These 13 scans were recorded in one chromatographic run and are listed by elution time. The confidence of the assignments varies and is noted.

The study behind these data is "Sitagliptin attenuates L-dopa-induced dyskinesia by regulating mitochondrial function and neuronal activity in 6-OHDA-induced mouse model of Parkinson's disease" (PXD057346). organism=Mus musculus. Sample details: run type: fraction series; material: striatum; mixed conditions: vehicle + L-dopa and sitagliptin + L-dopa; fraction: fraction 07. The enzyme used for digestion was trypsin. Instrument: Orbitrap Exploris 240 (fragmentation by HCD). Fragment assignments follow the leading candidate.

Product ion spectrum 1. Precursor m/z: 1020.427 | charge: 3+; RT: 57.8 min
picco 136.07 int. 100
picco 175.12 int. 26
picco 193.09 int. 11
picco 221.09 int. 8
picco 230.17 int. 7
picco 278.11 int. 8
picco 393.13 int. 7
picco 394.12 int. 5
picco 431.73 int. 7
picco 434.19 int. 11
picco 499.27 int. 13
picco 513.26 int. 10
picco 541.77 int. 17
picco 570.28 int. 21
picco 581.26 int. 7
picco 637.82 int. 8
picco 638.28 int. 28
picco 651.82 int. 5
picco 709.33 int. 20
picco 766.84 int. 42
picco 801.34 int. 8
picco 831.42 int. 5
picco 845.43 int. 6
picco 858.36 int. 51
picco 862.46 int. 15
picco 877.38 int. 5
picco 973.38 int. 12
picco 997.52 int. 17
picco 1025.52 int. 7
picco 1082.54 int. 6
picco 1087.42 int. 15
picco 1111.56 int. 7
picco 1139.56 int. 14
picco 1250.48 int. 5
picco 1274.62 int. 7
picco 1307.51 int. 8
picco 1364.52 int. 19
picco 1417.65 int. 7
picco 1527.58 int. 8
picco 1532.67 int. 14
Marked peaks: 175.12: y1, 434.19: y4, 581.26: y5, 638.28: y6, 801.34: y7, 858.36: y8, 973.38: y9, 1087.42: y10, 1250.48: y11, 1307.51: y12, 1364.52: y13, 1527.58: y14, 862.46: b7, 431.73: b7²⁺, 1025.52: b8, 513.26: b8²⁺, 1082.54: b9, 541.77: b9²⁺, 1139.56: b10, 570.28: b10²⁺, 651.82: b11²⁺, 1417.65: b12, 709.33: b12²⁺, 1532.67: b13, 766.84: b13²⁺, 845.43: b7-NH3, 997.52: a8, 1111.56: a10, 193.09: YG-CO internal, 221.09: YG internal, 278.11: YN internal, 393.13: YND internal, 394.12: YDD internal, 136.07: Y immonium, 230.17: tag ion
Possible sequences:
1) [+229.1629]-R[+14.0157]GAYGGGYGGYDDYGGYNDGYGFGSDR 80%
2) other 20%

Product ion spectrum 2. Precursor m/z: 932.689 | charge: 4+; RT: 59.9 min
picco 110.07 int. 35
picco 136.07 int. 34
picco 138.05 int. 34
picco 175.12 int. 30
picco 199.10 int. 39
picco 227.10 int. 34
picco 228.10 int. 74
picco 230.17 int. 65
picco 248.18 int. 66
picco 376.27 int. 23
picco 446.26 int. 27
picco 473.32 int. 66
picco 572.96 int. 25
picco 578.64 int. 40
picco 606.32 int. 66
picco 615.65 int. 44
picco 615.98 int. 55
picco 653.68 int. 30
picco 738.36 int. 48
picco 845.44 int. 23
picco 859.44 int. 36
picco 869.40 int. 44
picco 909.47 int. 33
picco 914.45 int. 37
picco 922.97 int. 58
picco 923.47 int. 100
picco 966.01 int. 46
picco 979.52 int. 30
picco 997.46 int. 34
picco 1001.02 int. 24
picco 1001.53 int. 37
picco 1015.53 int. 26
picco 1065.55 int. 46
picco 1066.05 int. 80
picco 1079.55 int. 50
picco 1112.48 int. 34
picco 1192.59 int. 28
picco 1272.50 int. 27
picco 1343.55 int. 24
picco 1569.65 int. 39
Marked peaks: 175.12: y1, 446.26: y4, 738.36: y6, 869.40: y7, 997.46: y8, 1112.48: y9, 1272.50: y10, 1343.55: y11, 1569.65: y13, 572.96: b13³⁺, 922.97: b14²⁺, 615.65: b14³⁺, 979.52: b15²⁺, 1079.55: b17²⁺, 1192.59: b19²⁺, 914.45: b14-NH3²⁺, 136.07: Y immonium, 230.17: tag ion, 615.98: b14³⁺ isotope, 923.47: b14²⁺ isotope
Possible sequences:
1) [+229.1629]-QRVAQAFREGENTQIAEPEAC[+57.0215]DQMYESLAR at M+1 90%
Explained intensity: 49% | Bond coverage: 12 of 29

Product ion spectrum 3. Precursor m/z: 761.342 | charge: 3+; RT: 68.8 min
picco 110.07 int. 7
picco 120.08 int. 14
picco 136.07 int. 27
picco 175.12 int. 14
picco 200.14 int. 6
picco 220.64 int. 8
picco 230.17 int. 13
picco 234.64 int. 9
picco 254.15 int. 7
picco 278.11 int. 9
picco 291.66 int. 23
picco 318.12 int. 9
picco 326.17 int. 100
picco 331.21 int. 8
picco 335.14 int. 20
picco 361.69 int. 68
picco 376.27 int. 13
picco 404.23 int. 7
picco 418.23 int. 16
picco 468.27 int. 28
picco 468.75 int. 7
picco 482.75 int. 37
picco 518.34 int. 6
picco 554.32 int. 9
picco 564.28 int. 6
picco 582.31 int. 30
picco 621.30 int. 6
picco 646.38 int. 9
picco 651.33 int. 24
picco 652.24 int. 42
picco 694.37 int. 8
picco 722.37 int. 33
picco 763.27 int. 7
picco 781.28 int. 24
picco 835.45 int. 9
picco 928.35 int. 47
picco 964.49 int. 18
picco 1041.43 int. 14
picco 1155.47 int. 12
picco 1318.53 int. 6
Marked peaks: 175.12: y1, 335.14: y2, 652.24: y5, 781.28: y6, 928.35: y7, 1041.43: y8, 1155.47: y9, 1318.53: y10, 331.21: b1, 468.27: b2, 234.64: b2²⁺, 582.31: b3, 291.66: b3²⁺, 651.33: b4, 326.17: b4²⁺, 722.37: b5, 361.69: b5²⁺, 835.45: b6, 418.23: b6²⁺, 964.49: b7, 482.75: b7²⁺, 564.28: b8²⁺, 621.30: b9²⁺, 318.12: y2-NH3, 763.27: y6-H2O, 554.32: a3, 694.37: a5, 254.15: S[-18.0106]AL internal, 278.11: YN internal, 110.07: H immonium, 120.08: F immonium, 136.07: Y immonium, 230.17: tag ion
Possible sequences:
1) [+229.1629]-THNS[-18.0106]ALEYNIFEGMEC[+57.0215]R 90%
Explained intensity: 93% | Bond coverage: 14 of 16

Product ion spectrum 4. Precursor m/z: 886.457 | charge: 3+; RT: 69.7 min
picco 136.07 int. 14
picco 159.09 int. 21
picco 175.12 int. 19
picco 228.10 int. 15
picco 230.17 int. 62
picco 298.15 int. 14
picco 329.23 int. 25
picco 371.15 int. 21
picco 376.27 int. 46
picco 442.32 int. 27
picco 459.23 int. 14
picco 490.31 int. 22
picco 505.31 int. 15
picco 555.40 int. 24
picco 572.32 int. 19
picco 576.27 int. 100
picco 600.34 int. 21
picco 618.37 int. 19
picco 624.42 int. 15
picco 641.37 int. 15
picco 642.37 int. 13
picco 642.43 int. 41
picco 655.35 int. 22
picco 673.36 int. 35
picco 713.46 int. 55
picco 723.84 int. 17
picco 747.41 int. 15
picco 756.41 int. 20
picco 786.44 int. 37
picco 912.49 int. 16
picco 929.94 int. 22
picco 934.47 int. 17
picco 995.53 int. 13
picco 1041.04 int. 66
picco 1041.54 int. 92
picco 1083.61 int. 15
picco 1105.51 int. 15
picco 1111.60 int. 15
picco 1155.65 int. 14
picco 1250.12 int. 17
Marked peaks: 175.12: y1, 600.34: y5, 1111.60: y12, 1041.04: y20²⁺, 576.27: b4, 723.84: b11²⁺, 929.94: b17²⁺, 230.17: tag ion, 1041.54: y20²⁺ isotope
Possible sequences:
1) [+229.1629]-GSSDPLRC[+57.0215]C[+57.0215]LAVGAGAGVVPSQLR at M+1 90%
Explained intensity: 38% | Bond coverage: 6 of 23

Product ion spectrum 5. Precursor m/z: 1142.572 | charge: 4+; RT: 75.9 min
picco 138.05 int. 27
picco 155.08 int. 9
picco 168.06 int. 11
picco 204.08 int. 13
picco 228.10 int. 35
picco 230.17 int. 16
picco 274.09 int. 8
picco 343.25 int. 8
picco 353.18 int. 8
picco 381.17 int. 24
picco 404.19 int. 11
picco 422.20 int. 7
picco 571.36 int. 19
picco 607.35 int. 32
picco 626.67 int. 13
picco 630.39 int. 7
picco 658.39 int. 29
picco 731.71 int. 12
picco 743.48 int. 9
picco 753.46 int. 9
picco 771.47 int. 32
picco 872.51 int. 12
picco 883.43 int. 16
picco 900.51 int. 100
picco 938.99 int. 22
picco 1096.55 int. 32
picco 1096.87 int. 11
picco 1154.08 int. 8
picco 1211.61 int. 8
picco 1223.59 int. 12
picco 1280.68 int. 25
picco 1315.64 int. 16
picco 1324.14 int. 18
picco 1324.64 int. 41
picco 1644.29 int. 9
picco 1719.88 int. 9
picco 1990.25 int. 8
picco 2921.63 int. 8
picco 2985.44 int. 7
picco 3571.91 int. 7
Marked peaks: 607.35: y4, 938.99: y14²⁺, 1096.55: y17²⁺, 1154.08: y18²⁺, 1324.64: y21²⁺, 883.43: y21³⁺, 1644.29: y28²⁺, 343.25: b1, 571.36: b3, 658.39: b4, 771.47: b5, 900.51: b6, 1280.68: b10, 1719.88: b15, 353.18: y5-NH3²⁺, 1315.64: y21-H2O²⁺, 753.46: b5-H2O, 630.39: a4, 743.48: a5, 872.51: a6, 155.08: PG internal, 381.17: EPPG internal, 230.17: tag ion
Possible sequences:
1) [+229.1629]-LLDSLEPPGEPGPSTSIPEN[+0.9840]DTVDGREEK[+229.1629]PAASDSSGK[+229.1629] 65%
2) [+229.1629]-LLDSLEPPGEPGPSTSIPENDTVDGREEK[+229.1629]PAASDSSGK[+229.1629] at M+1 20%
3) other 15%
The extra dalton could be deamidation or an isotope peak.

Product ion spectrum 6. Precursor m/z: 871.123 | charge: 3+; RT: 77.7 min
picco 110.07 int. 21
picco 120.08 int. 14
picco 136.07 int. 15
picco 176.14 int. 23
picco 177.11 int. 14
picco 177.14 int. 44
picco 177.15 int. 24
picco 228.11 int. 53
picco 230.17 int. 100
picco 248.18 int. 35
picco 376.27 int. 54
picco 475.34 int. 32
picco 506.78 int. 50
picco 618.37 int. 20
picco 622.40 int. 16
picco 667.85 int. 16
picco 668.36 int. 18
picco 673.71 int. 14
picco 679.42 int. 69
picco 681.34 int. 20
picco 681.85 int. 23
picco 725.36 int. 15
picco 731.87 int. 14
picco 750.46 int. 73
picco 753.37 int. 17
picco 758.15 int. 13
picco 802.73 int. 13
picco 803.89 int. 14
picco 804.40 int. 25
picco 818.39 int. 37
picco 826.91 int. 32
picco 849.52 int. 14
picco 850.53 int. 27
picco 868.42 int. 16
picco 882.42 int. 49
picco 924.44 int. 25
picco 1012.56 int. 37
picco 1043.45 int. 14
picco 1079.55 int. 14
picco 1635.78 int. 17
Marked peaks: 376.27: y1, 475.34: y2, 622.40: y3, 679.42: y4, 750.46: y5, 849.52: y6, 1012.56: b6, 506.78: b6²⁺, 681.34: b9²⁺, 753.37: b11²⁺, 681.85: y11-NH3²⁺, 668.36: b3-NH3, 120.08: F immonium, 136.07: Y immonium, 230.17: tag ion
Possible sequences:
1) [+229.1629]-RPW[+15.9949]LVDYGESGEQVAGFVK[+229.1629] 65%
2) [+229.1629]-RP[+15.9949]WLVDYGESGEQVAGFVK[+229.1629] 5%
3) other 30%
Localization is not certain.

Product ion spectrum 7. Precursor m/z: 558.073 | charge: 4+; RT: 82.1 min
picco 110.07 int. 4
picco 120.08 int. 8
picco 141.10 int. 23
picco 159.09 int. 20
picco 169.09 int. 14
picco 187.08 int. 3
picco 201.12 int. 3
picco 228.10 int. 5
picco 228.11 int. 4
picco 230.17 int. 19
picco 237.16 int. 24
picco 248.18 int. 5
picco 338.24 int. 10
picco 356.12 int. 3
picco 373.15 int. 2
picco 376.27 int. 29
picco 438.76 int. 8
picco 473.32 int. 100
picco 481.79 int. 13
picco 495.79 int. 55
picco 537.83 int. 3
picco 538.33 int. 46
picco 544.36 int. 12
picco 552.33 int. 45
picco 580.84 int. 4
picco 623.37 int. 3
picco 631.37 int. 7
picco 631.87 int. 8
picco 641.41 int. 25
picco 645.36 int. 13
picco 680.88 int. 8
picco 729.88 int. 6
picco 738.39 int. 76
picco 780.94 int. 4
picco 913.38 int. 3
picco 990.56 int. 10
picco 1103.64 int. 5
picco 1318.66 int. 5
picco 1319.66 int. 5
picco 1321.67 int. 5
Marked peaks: 376.27: y1, 473.32: y2, 237.16: y2²⁺, 544.36: y3, 641.41: y4, 438.76: b3²⁺, 990.56: b4, 495.79: b4²⁺, 1103.64: b5, 552.33: b5²⁺, 645.36: b6²⁺, 680.88: b7²⁺, 738.39: b8²⁺, 729.88: b8-NH3²⁺, 141.10: PA-CO internal, 169.09: PA internal, 373.15: WAD internal, 159.09: W immonium, 230.17: tag ion
Possible sequences:
1) [+229.1629]-K[+229.1629]AW[+31.9898]NIWADIPAPK[+229.1629] 90%
Explained intensity: 77% | Bond coverage: 10 of 12

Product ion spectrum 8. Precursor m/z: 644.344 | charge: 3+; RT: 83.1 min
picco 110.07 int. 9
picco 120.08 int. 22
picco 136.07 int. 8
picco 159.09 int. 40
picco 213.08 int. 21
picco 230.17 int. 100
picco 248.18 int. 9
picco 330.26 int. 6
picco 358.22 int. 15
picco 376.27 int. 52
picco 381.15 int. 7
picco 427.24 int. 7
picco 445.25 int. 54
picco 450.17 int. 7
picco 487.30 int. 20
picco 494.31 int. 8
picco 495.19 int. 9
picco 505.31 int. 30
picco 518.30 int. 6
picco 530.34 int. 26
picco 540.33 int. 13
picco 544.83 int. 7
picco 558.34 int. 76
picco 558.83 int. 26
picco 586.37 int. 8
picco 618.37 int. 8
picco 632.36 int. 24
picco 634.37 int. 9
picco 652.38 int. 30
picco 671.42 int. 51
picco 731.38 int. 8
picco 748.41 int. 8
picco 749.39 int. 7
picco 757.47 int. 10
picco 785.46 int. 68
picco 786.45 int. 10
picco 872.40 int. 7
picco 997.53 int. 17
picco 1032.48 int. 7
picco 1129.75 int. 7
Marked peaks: nothing assigned
Possible sequences: unknown

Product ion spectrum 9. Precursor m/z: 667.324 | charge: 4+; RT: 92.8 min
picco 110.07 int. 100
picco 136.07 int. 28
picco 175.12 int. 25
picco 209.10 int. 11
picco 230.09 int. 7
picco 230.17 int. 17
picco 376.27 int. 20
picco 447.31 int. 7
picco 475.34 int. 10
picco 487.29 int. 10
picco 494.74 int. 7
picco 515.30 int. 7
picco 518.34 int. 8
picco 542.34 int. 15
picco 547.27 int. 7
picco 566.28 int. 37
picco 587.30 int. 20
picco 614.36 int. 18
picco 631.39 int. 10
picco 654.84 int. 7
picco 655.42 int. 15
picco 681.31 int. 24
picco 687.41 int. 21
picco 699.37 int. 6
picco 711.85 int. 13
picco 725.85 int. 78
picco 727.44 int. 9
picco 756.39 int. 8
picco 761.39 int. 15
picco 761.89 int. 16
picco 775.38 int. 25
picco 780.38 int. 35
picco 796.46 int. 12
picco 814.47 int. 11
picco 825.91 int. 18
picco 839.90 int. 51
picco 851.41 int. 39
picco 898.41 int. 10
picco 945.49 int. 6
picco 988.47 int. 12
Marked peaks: 175.12: y1, 566.28: y4, 681.31: y5, 780.38: y6, 851.41: y7, 988.47: y8, 494.74: y8²⁺, 547.27: b3, 587.30: b8²⁺, 725.85: b10²⁺, 839.90: b12²⁺, 209.10: HA internal, 110.07: H immonium, 136.07: Y immonium, 230.17: tag ion
Possible sequences:
1) [+229.1629]-GEMIDRIEYNVEHAVDYVER 99%
Explained intensity: 62% | Bond coverage: 9 of 19

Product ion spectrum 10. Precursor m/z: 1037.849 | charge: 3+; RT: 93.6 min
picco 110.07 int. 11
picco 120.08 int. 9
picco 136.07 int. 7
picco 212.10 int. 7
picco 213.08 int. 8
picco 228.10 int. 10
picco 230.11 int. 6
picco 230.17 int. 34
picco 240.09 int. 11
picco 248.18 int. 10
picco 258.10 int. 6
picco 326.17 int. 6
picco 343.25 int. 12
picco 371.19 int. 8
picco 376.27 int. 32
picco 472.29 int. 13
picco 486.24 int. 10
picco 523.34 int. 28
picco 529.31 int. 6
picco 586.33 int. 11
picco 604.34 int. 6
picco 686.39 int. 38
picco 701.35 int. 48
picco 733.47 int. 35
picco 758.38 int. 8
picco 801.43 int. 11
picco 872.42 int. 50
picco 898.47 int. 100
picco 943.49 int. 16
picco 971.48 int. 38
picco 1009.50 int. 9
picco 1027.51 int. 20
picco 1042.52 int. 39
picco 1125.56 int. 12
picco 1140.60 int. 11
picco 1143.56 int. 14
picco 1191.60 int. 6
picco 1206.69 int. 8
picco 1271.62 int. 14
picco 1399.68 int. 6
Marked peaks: 376.27: y1, 523.34: y2, 686.39: y3, 801.43: y4, 898.47: y5, 1027.51: y6, 1140.60: y7, 343.25: b1, 472.29: b2, 529.31: b3, 586.33: b4, 701.35: b5, 758.38: b6, 872.42: b7, 971.48: b8, 1042.52: b9, 1143.56: b10, 1271.62: b11, 1399.68: b12, 1009.50: y6-H2O, 1125.56: b10-H2O, 943.49: a8, 212.10: TQ-H2O internal, 213.08: PD internal, 230.11: TQ internal, 240.09: EQ-H2O internal, 258.10: EQ internal, 371.19: LEQ internal, 120.08: F immonium, 136.07: Y immonium, 230.17: tag ion
Possible sequences:
1) [+229.1629]-IEGGN[+0.9840]GNVATQQNSLEQLEPDYFK[+229.1629] at M+1 90%
Explained intensity: 86% | Bond coverage: 19 of 23

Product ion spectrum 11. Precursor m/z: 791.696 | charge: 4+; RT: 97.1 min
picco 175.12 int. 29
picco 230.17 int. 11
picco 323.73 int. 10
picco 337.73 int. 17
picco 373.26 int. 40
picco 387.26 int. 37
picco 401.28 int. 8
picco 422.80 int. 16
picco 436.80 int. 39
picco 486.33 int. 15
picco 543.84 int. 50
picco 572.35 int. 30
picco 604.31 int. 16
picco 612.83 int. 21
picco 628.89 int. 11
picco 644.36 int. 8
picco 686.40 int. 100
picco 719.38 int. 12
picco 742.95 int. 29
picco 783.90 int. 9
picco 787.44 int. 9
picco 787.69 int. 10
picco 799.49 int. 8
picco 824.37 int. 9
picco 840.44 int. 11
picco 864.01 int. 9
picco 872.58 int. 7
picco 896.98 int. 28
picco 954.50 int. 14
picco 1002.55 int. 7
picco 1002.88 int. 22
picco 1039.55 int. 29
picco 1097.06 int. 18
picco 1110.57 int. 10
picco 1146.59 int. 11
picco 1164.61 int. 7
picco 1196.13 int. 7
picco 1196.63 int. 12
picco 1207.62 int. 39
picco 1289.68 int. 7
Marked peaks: 175.12: y1, 401.28: y3, 644.36: y5, 612.83: y10²⁺, 719.38: y12²⁺, 783.90: y13²⁺, 840.44: y14²⁺, 896.98: y15²⁺, 954.50: y16²⁺, 1039.55: y18²⁺, 1097.06: y19²⁺, 1146.59: y20²⁺, 1196.13: y21²⁺, 337.73: b2²⁺, 387.26: b3²⁺, 872.58: b4, 436.80: b4²⁺, 486.33: b5²⁺, 543.84: b6²⁺, 572.35: b7²⁺, 628.89: b8²⁺, 686.40: b9²⁺, 742.95: b10²⁺, 799.49: b11²⁺, 864.01: b12²⁺, 1110.57: y9-NH3, 1207.62: y10-NH3, 604.31: y10-NH3²⁺, 787.44: parent-NH3⁴⁺, 230.17: tag ion, 787.69: parent-NH3⁴⁺ isotope, 1196.63: y21²⁺ isotope
Possible sequences:
1) [+229.1629]-K[+229.1629]SVVVN[+0.9840]GIDLLENVPPRTENELLR 99%
Explained intensity: 85% | Bond coverage: 15 of 23

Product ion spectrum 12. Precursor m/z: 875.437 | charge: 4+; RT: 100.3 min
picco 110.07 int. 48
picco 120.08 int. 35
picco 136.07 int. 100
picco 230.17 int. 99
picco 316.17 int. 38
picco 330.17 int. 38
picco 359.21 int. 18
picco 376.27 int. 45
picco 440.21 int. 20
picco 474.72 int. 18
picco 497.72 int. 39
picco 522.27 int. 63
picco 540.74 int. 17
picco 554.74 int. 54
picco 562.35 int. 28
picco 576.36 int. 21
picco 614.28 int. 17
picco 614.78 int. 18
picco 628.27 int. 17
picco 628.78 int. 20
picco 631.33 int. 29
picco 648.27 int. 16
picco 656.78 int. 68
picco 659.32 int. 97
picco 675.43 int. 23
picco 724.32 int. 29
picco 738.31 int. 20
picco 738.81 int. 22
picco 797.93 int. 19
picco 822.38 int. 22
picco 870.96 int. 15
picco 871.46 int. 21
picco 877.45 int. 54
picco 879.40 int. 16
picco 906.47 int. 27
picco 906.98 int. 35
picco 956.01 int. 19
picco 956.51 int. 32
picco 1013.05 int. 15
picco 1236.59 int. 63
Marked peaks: 376.27: y1, 562.35: y2, 877.45: y5, 1236.59: y8, 870.96: y10²⁺, 906.47: y11²⁺, 956.01: y12²⁺, 359.21: b1, 522.27: b2, 659.32: b3, 330.17: b3²⁺, 822.38: b4, 440.21: b5²⁺, 497.72: b6²⁺, 554.74: b7²⁺, 628.27: b8²⁺, 656.78: b9²⁺, 738.31: b10²⁺, 648.27: b9-NH3²⁺, 631.33: a3, 576.36: AFK[+229.1629] internal, 675.43: VAFK[+229.1629] internal, 110.07: H immonium, 120.08: F immonium, 136.07: Y immonium, 230.17: tag ion, 628.78: b8²⁺ isotope, 738.81: b10²⁺ isotope, 871.46: y10²⁺ isotope, 906.98: y11²⁺ isotope, 956.51: y12²⁺ isotope
Possible sequences:
1) [+229.1629]-EYHYGN[+0.9840]NFGYIVAFK[+229.1629]PFDGEEWK[+229.1629] 85%
2) [+229.1629]-EYHYGNN[+0.9840]FGYIVAFK[+229.1629]PFDGEEWK[+229.1629] 10%
Localization is not certain.
Explained intensity: 87% | Bond coverage: 17 of 22

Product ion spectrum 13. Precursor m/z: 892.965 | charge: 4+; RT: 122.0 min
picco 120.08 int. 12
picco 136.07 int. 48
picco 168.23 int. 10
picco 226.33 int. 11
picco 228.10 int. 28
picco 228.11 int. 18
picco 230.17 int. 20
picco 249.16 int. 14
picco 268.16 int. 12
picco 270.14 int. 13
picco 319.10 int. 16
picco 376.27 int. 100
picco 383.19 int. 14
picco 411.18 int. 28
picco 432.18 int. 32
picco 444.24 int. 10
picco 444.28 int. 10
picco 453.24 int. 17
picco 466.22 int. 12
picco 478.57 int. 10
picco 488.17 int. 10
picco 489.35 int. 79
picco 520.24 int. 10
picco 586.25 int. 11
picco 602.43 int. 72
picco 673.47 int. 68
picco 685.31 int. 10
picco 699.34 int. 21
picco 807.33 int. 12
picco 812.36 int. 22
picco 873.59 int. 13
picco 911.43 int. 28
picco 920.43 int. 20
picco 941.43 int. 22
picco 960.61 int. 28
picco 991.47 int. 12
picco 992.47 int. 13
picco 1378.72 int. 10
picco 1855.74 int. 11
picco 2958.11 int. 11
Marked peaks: 376.27: y1, 489.35: y2, 602.43: y3, 673.47: y4, 873.59: y6, 960.61: y7, 432.18: b5, 586.25: b7, 699.34: b8, 941.43: b11, 268.16: PGL internal, 319.10: GGGM[+15.9949] internal, 383.19: PAVD internal, 411.18: PPTD internal, 453.24: PGLGQ internal, 136.07: Y immonium, 230.17: tag ion
Possible sequences:
1) LGGGM[+15.9949]PGLGQGPPTDAPAVDTAEQVYISSLALLK[+229.1629] 90%
Explained intensity: 66% | Bond coverage: 10 of 33